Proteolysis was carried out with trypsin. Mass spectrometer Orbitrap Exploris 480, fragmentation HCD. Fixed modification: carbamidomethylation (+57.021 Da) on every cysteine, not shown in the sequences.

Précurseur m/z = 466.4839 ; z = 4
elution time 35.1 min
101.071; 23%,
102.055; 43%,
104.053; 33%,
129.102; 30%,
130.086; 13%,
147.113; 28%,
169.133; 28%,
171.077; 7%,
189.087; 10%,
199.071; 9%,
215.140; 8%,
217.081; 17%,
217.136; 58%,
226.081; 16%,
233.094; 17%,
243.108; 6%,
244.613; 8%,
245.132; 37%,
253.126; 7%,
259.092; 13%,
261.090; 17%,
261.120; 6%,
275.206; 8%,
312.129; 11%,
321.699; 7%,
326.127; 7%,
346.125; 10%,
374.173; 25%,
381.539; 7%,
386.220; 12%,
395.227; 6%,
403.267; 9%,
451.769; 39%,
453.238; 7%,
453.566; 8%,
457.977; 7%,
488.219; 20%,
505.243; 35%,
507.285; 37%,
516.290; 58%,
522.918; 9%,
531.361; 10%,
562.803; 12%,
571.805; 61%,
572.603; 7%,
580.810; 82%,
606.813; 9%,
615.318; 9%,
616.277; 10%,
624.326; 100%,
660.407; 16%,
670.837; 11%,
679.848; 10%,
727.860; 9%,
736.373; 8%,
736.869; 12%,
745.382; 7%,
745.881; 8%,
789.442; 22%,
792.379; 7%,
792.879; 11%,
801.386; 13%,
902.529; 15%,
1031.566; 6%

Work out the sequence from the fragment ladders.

The precursor appears at m/z 466.4839 with charge 4+; its neutral mass is 1861.906 Da.

y ions: C-terminus first, starting mass water plus a proton (19.018):
y1 147.113: +128.095 = K
y2 275.206: +128.093 = K
y3 403.267: +128.061 = Q
y4 531.361: +128.094 = K
y5 660.407: +129.046 = E
y6 789.442: +129.035 = E
y7 902.529: +113.087 = L/I
y8 1031.566: +129.037 = E
Subtracting the last y ion from MH+: 831.35 = an unread stretch

b ladder, read from the N-terminal end, beginning with a proton (1.007):
b2 245.132: +244.125 = tentatively F + P, or L/I + M, order unknown
b3 374.173: +129.041 = E
b4 488.219: +114.046 = N
b5 616.277: +128.058 = Q

The complement of y 1031.566 lies 216.08 from b 616.277: tentatively D + T, or E + S, order unknown

These steps get as far as [244.125]ENQ[216.08]ELEEKQKK, leaving the gaps open. I and L are not distinguished.

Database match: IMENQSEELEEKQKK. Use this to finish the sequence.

IM accounts for the 244.125 gap (calc. 244.125).
SE accounts for the 216.08 gap (calc. 216.075).
Calculated mass 1861.909 Da; observed 1861.906 Da.

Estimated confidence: 0.99
Matched peaks: [(147.113, "y1"), (275.206, "y2"), (403.267, "y3"), (531.361, "y4"), (660.407, "y5"), (789.442, "y6"), (395.227, "y6++"), (902.529, "y7"), (451.769, "y7++"), (1031.566, "y8"), (516.290, "y8++"), (580.810, "y9++"), (624.326, "y10++"), (745.382, "y12++"), (245.132, "b2"), (374.173, "b3"), (488.219, "b4"), (616.277, "b5"), (129.102, "y1-H2O"), (130.086, "y1-NH3"), (321.699, "y5-H2O++"), (386.220, "y6-H2O++"), (507.285, "y8-H2O++"), (571.805, "y9-H2O++"), (615.318, "y10-H2O++"), (679.848, "y11-NH3++"), (736.373, "y12-H2O++"), (736.869, "y12-NH3++"), (801.386, "y13-NH3++"), (217.136, "a2"), (189.087, "int. SE-CO"), (199.071, "int. SE-H2O"), (217.081, "int. SE"), (233.094, "int. ME-CO"), (243.108, "int. NQ"), (259.092, "int. EE"), (261.090, "int. ME"), (346.125, "int. SEE"), (101.071, "imm Q"), (102.055, "imm E"), (104.053, "imm M"), (745.881, "y12++ iso1")]